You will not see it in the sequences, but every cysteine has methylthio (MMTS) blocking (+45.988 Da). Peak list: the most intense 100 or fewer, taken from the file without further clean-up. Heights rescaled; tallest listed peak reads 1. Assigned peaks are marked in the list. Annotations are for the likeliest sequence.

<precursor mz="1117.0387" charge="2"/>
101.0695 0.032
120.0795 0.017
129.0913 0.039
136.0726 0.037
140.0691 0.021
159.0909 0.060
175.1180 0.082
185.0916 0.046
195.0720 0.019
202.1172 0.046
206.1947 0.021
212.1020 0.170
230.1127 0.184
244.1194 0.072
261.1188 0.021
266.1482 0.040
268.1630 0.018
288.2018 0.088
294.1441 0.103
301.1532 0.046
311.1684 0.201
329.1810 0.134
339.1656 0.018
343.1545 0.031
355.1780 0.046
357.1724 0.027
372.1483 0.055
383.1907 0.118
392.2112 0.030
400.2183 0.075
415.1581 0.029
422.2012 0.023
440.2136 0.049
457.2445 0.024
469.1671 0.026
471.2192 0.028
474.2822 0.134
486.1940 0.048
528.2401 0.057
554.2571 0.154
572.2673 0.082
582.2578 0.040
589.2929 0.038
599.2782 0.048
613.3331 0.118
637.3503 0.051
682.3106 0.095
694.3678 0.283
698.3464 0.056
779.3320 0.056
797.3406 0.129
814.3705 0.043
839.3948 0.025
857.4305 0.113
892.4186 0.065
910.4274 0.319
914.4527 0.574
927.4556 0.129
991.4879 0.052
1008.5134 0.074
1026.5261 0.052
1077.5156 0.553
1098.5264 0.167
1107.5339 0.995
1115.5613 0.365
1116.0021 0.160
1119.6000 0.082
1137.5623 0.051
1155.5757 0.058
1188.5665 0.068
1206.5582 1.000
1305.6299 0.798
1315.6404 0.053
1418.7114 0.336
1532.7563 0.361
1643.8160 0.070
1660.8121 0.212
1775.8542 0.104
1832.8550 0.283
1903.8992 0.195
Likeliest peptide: unknown

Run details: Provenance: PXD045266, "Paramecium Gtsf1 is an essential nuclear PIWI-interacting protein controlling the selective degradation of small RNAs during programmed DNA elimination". Taxon: Paramecium triaurelia. Recorded for this sample: strain: 51; material: whole cells; time: about 1.5 h before onset of autogamy; extract: anti-FLAG immunoprecipitation. The proteins were cleaved with trypsin. Instrument: LTQ Orbitrap Elite.